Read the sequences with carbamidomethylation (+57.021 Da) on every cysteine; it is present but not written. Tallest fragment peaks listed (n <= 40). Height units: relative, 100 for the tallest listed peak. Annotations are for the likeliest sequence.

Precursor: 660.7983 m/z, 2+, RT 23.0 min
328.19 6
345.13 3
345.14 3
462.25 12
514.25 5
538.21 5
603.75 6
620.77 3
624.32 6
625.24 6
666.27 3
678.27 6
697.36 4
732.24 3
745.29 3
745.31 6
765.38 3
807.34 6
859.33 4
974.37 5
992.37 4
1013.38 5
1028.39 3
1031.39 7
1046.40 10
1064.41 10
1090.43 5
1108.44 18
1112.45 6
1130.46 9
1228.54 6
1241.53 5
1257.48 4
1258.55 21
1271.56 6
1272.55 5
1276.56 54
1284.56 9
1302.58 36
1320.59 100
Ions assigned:
  462.25 y4
  1108.44 y10
  328.19 b3
  538.21 b5
  625.24 b6
  859.33 b8
  974.37 b9
  765.38 y7-18
  1090.43 y10-18
  678.27 b7-18
  1320.59 p
Possible sequences:
1. LVDADSAYDTVK with an aluminium ion in place of three protons (+23.958 Da) (unlocalised): 0.90
Observed mass: 1319.582 Da

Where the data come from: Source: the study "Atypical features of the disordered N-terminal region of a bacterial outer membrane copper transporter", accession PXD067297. The sample derives from Caulobacter vibrioides NA1000. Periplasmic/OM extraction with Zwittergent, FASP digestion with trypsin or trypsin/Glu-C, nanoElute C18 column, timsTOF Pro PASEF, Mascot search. Protease used: trypsin. Spectra were acquired on timsTOF Pro.